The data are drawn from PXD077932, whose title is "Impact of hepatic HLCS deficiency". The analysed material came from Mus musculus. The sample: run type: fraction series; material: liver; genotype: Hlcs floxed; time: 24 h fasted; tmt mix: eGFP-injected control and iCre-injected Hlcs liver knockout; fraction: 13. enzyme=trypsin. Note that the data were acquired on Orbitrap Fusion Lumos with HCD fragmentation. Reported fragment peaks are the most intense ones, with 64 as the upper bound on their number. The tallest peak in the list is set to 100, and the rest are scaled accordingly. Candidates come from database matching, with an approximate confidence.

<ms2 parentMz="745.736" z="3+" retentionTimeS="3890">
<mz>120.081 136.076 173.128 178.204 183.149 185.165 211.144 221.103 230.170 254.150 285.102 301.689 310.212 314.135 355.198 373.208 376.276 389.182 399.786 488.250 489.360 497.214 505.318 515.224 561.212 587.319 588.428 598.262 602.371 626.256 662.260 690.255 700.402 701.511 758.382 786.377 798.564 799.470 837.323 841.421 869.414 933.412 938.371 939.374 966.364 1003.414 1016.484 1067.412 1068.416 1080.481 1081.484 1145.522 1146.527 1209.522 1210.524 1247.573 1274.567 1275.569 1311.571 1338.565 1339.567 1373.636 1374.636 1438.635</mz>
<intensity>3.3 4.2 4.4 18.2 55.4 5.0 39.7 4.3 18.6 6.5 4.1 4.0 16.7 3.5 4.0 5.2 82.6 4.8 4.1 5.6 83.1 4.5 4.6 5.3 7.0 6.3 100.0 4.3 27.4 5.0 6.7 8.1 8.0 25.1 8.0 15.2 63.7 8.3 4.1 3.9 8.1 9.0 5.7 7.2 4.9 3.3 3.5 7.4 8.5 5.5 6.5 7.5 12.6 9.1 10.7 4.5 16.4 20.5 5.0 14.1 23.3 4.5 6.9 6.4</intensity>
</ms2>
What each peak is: 376.276 [y1]; 489.360 [y2]; 588.428 [y3]; 701.511 [y4]; 798.564 [y5]; 399.786 [y5^2]; 373.208 [b4]; 786.377 [b7]; 933.412 [b8]; 1080.481 [b9]; 1209.522 [b10]; 1338.565 [b11]; 254.150 [b3-H2O]; 355.198 [b4-H2O]; 869.414 [b8-CH4SO]; 1016.484 [b9-CH4SO]; 1145.522 [b10-CH4SO]; 1274.567 [b11-CH4SO]; 1373.636 [b12-CH4SO]; 758.382 [a7]; 183.149 [PI-CO internal]; 211.144 [PI internal]; 285.102 [HM[+15.9949] internal]; 310.212 [VPI internal]; 515.224 [TFEH internal]; 561.212 [FEHM[+15.9949] internal]; 120.081 [F immonium]; 230.170 [cleaved tag]; 1081.484 [b9 iso1]; 1210.524 [b10 iso1]; 1275.569 [b11-CH4SO iso1]; 1374.636 [b12-CH4SO iso1]
Matches:
  ASITFEHM[+15.9949]FEEVPIVIK[+229.1629] (0.99)
Modified residues: oxidation on M8 and a TMT 6/10/11-plex tag on K17; Formula: C101[13C]4H164N21[15N]O29S; Calculated mass: 2234.1860 Da; Share of listed intensity explained: 74%; Cleavages seen: 11 of 16; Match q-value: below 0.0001; From protein: Eukaryotic translation initiation factor 3 subunit H (Eif3h, Q91WK2); Position in protein: 190-206; Protein's organism: Mus musculus; Neutral mass: 2234.186 Da; Order not shown by the fragments: A1-T4, F5-H7